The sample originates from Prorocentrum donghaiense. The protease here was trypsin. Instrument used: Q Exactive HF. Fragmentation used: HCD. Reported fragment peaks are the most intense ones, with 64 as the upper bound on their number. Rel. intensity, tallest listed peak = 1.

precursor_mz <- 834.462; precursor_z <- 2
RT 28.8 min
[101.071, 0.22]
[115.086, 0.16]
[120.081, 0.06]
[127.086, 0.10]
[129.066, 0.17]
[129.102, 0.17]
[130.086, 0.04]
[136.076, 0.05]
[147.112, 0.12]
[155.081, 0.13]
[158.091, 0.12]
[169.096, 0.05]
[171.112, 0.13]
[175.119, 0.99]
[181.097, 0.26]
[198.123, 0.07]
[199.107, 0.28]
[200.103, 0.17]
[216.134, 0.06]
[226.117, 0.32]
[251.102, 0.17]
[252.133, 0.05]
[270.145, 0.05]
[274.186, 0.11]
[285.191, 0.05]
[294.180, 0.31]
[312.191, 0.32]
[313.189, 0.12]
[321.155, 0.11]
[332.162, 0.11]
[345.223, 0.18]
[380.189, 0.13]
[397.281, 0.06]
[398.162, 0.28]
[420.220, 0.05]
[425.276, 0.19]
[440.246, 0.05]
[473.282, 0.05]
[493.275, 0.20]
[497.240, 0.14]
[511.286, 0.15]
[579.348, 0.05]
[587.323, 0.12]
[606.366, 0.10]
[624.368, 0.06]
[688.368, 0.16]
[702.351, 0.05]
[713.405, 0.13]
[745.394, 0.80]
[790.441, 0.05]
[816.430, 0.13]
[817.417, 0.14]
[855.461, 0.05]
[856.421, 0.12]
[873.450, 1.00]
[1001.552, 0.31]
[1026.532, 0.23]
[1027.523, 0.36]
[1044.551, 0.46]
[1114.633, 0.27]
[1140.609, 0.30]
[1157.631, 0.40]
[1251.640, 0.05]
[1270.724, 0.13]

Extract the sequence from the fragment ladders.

The uncharged mass of the precursor at m/z 834.462 (2+) is 1666.909 Da.

The y series is read from the C-terminus and starts from water plus a proton (19.018):
y1 175.119: +156.101 = R
y2 274.186: +99.067 = V
y3 345.223: +71.037 = A
y4 473.282: +128.059 = Q
y5 587.323: +114.041 = N
y6 688.368: +101.045 = T
y7 745.394: +57.026 = G
y8 873.450: +128.056 = Q
y9 1044.551: +171.101 = K(+43.01)
y10 1157.631: +113.080 = L/I
y11 1270.724: +113.093 = L/I
Step from the final y ion to the whole peptide (MH+): 397.19 = a stretch that the mass alone does not identify

b series, read from the N-terminus, beginning at a proton (1.007):
b 129.066: +128.059 = a gap that fits Q, or A + G (order open)
b 200.103: +71.037 = A
b 511.286: +311.183 = a stretch that the mass alone does not identify
b 624.368: +113.082 = L/I

The complement of y 1270.724 lies 198.10 from b 200.103: a gap that fits P + T (order open)

What the steps support is <gap 128.059>A<gap 198.10>LLK(carb)QGTNQAVR; they leave the rest open. Read L as L or I.

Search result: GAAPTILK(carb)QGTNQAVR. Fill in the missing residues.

The gap of 128.059 is GA, calculated 128.059.
The gap of 198.10 is PT, calculated 198.100.
Calculated mass 1666.911 Da; observed 1666.909 Da.

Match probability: 90%
Matched peaks: 101.071 a2, 129.066 b2, 158.091 y1-NH3, 169.096 int(AP), 171.112 int(AV), 175.119 y1, 181.097 int(PT-H2O), 199.107 int(PT), 200.103 b3, 252.133 int(APT-H2O), 270.145 int(APT), 274.186 y2, 285.191 int(LK(carb)), 294.180 int(PTI-H2O), 312.191 int(PTI), 345.223 y3, 380.189 b5-H2O, 425.276 int(PTIL), 473.282 y4, 493.275 b6-H2O, 511.286 b6, 587.323 y5, 606.366 b7-H2O, 624.368 b7, 688.368 y6, 745.394 y7, 856.421 y8-NH3, 873.450 y8, 1026.532 y9-H2O, 1027.523 y9-NH3, 1044.551 y9, 1140.609 y10-NH3, 1157.631 y10, 1270.724 y11